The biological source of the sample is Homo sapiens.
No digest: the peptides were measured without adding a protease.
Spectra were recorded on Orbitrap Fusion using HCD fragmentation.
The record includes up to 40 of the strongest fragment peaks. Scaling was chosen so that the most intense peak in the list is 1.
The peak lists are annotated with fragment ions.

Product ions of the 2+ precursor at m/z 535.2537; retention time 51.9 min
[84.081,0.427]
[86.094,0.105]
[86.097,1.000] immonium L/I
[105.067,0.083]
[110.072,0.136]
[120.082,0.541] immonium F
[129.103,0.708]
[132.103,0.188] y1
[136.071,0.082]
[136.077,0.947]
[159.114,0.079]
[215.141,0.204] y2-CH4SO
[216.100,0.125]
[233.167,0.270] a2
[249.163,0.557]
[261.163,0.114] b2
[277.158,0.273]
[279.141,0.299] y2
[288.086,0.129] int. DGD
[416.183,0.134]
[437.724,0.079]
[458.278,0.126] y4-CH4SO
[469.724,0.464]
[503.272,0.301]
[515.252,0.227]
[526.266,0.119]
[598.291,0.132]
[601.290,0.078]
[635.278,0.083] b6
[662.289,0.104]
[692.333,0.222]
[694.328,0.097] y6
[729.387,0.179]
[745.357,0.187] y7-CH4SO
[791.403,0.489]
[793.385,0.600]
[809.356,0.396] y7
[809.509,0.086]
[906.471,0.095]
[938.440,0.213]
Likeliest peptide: FLDGDSRM(ox)L
Est. probability: 99%
Mods: oxidation on M8
Precursor mass error: +1.7 ppm
Matched intensity: 34%
Bond coverage: 5 of 8
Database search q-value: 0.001
Organism: Homo sapiens
Neutral mass: 1068.493 Da
Probably mixed in: YLKDGDVM(ox)L (2+), giving b2 277.158, b6 692.333, b7 791.403, y7 793.385, y8 906.471, b8 938.440